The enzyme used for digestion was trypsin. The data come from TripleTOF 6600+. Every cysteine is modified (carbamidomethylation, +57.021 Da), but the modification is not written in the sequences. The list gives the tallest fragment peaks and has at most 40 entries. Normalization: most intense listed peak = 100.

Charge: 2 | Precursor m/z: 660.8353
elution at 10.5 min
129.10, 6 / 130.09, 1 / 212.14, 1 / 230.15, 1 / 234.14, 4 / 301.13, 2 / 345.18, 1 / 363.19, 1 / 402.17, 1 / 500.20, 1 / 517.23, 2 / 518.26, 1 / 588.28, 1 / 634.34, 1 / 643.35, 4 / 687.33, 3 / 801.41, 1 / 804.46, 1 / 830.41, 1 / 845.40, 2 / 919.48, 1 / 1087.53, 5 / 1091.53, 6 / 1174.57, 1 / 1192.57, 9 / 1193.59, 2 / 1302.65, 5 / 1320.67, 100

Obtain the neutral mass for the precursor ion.
M = (m/z − 1.00728) × 2 = 1319.656 Da.

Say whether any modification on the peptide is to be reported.
No modifications to list.

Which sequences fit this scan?
KTGDDAVSALESK
Certainty: very high
Other candidates: none

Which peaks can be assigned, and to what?
129.10: y1-18, 130.09: y1-17, 212.14: b2-18, 230.15: b2, 234.14: y2, 345.18: y3-18, 363.19: y3, 500.20: b5-17, 517.23: b5, 588.28: y12-17^2, 634.34: y6, 687.33: b7, 804.46: y8, 845.40: b9, 919.48: y9, 1087.53: b11, 1091.53: y11, 1174.57: b12, 1192.57: y12, 1320.67: precursor